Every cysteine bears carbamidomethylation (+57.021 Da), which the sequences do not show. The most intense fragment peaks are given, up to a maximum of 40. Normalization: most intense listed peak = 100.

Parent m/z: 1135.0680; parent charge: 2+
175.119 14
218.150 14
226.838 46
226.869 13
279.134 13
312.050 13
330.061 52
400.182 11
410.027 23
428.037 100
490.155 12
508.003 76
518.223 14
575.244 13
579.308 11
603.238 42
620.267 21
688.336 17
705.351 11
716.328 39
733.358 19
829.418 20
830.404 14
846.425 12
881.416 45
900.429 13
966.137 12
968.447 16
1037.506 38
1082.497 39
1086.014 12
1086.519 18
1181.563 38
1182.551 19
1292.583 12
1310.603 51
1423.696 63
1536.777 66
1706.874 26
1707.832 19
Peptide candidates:
* IDGNYGIILEVNCQTDFVAK, probability 99%
Modifications: only the fixed ones
Molecular formula: C100H157N25O33S
Theoretical neutral mass: 2268.1096 Da
Cleavages seen: 11 of 19
Organism: Escherichia coli
Residues whose order the peaks leave open: I1-N4, C13-T15, D16-V18, A19-K20
Peak labels:
y2+: 218.150
b4+: 400.182
y5+: 579.308
b6-NH3+: 603.238
b6+: 620.267
b7-NH3+: 716.328
b7+: 733.358
b8-NH3+: 829.418
b8+: 846.425
y8+: 968.447
y9+: 1082.497
y10+: 1181.563
y11-H2O+: 1292.583
y11+: 1310.603
y12+: 1423.696
y13+: 1536.777
y15+: 1706.874

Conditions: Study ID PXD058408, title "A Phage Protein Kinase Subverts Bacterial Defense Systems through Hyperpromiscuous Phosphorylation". Sample species: Escherichia coli. Recorded for this sample: material: cells. Protein digestion was performed with trypsin. The data were collected using HCD fragmentation.